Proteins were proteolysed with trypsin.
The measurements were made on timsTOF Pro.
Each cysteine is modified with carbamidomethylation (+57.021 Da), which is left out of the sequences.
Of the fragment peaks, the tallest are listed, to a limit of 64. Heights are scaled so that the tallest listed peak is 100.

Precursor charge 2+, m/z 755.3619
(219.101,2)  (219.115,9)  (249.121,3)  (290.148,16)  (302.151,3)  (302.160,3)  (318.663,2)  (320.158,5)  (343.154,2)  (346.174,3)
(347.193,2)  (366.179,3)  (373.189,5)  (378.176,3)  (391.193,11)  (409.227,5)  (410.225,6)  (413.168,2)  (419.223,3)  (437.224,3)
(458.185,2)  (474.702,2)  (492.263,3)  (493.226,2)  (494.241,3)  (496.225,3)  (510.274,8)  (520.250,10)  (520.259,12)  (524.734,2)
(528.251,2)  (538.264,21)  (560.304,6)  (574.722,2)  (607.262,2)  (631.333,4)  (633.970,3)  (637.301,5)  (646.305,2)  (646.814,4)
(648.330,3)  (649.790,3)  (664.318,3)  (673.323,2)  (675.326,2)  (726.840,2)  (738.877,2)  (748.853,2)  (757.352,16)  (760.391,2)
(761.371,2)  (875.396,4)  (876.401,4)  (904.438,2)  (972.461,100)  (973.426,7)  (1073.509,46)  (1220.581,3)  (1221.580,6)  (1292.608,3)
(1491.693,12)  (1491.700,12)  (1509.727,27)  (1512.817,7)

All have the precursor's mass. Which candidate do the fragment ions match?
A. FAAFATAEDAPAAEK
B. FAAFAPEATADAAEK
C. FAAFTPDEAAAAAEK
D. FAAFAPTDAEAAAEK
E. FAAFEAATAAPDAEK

C, which is FAAFTPDEAAAAAEK.

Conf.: firm
Fragment assignments: 972.461 is y10; 1073.509 is y11; 1509.727 is p; 538.264 is b5; 290.148 is b3; 520.259 is b5-H2O; 219.115 is b2; 560.304 is y6; 320.158 is int. AFT; 637.301 is y13-H2O 2+; 876.401 is y9 iso1; 875.396 is y9; 631.333 is y7; 437.224 is b4; 249.121 is int. FT; 346.174 is int. FTP; 1220.581 is y12; 302.151 is int. AFT-H2O; 347.193 is y3; 413.168 is int. PDEA; 673.323 is y14-NH3 2+; 760.391 is y8; 646.305 is y13 2+; 528.251 is y11-H2O 2+